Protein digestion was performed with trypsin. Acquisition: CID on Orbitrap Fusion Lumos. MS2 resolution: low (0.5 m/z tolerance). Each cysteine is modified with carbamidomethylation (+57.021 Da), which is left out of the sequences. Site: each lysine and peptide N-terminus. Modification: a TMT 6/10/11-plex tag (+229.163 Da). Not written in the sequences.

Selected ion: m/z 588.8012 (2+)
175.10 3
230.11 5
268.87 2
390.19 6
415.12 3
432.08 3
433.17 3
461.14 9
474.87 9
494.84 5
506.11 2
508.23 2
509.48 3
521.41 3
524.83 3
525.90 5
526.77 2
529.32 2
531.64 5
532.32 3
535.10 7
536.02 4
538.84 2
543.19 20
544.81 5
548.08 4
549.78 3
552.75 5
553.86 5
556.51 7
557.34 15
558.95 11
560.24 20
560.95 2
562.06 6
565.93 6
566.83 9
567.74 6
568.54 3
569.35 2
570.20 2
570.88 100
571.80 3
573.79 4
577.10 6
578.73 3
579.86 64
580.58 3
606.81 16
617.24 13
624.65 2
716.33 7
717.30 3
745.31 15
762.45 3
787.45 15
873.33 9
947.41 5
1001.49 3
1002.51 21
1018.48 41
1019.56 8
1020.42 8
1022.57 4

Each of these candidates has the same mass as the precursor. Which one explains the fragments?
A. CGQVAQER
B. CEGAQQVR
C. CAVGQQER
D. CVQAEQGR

Which one? C, CAVGQQER. Ion matches (b and y): 7 for A, 4 for B, 11 for C and 6 for D.

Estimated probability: 0.99
Assignments:
prec-H2O^2: 579.86
b7: 1002.51
y4 or b3: 560.24
y4-NH3 or b3-NH3: 543.19
y7: 787.45
b5: 745.31
y5 or b4: 617.24
b2: 461.14
b6: 873.33
y6: 716.33
b1: 390.19
y3: 432.08
y1: 175.10
a3: 532.32
y3-NH3: 415.12